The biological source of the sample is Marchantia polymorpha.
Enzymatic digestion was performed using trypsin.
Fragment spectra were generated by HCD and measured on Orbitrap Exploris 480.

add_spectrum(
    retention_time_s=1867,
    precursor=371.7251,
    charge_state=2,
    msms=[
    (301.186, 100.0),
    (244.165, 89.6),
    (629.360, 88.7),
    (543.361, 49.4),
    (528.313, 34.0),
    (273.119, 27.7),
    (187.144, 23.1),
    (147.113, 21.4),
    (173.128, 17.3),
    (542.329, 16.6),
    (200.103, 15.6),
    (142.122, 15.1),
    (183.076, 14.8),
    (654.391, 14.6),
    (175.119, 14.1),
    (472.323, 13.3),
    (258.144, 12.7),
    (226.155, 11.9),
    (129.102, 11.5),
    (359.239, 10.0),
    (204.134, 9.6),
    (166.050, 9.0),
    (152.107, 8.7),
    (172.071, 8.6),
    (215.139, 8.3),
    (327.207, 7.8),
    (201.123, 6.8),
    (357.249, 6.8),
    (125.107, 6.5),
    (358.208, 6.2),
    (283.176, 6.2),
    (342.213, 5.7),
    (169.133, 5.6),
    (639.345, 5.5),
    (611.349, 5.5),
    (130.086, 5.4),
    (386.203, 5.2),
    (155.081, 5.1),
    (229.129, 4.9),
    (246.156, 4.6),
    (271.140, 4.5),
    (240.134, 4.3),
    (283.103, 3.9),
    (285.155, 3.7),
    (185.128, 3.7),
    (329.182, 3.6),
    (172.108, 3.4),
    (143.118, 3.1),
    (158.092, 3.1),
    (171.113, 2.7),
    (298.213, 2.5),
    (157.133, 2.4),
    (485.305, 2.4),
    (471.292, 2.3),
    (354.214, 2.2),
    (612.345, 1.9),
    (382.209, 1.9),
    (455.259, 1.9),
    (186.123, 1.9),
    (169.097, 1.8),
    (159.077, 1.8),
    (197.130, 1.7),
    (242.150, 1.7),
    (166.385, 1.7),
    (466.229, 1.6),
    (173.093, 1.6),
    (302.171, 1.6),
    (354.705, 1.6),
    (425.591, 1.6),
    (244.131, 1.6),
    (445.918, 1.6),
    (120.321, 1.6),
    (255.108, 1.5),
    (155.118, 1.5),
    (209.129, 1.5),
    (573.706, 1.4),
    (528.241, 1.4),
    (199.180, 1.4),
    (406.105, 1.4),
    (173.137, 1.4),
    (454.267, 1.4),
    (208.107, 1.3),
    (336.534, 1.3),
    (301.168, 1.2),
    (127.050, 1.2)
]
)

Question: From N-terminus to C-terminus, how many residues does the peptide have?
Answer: Peptide length = 8 residues.

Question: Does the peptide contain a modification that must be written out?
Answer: Modifications to report: none.

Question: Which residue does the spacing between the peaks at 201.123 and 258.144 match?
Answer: Subtraction gives 57.021, which matches the residue mass of glycine (G) (57.021).

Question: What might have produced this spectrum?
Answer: ISGLAPGK
Confidence: 0.98

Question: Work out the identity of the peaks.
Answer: 129.102 -> y1-H2O, 130.086 -> y1-NH3, 147.113 -> y1, 173.128 -> a2, 186.123 -> y2-H2O, 201.123 -> b2, 204.134 -> y2, 240.134 -> b3-H2O, 242.150 -> internal-GLA, 258.144 -> b3, 283.176 -> y3-H2O, 301.186 -> y3, 329.182 -> internal-SGLA, 354.214 -> y4-H2O, 485.305 -> y5, 542.329 -> y6, 611.349 -> y7-H2O, 629.360 -> y7

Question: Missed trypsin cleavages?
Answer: No site was missed.

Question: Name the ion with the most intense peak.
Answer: That's y3 at m/z 301.186, in other words the last 3 residues (PGK), charge 1+.